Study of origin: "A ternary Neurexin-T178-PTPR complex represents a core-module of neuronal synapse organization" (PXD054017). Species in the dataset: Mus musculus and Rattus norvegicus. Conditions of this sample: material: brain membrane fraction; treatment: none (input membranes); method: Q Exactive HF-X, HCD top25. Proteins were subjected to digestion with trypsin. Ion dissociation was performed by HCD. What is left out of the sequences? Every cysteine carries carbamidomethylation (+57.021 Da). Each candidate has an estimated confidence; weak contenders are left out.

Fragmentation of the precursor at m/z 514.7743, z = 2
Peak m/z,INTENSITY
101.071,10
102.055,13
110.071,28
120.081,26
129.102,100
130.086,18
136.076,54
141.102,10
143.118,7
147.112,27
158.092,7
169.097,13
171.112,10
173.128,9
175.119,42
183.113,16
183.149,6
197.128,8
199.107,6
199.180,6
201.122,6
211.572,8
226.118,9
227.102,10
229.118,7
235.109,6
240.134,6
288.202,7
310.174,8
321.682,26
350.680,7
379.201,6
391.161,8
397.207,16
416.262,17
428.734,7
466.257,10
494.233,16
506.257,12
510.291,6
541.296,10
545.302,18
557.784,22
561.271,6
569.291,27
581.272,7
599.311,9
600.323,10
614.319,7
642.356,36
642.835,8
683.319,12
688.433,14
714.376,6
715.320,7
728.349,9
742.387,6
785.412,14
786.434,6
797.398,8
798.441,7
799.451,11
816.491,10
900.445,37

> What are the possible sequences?
KDAGFLSYK
Reliability: 0.99
Alternative assignments: none found

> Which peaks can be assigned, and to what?
120.08 = imm F, 129.10 = y1-H2O, 130.09 = y1-NH3, 136.08 = imm Y, 147.11 = y1, 226.12 = b2-H2O, 227.10 = b2-NH3, 310.17 = y2, 379.20 = y3-H2O, 391.16 = internal DAGF, 397.21 = y3, 506.26 = precursor-NH3²⁺, 510.29 = y4, 614.32 = b6-H2O, 714.38 = y6, 785.41 = y7, 900.45 = y8

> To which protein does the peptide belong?
Contactin-associated protein-like 2 (Cntnap2, Q9CPW0, Mus musculus), residues 754 to 762; number of other genes with the same peptide: 1.

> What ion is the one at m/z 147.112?
m/z 147.112, ion y1, the last residue (K), charge 1+.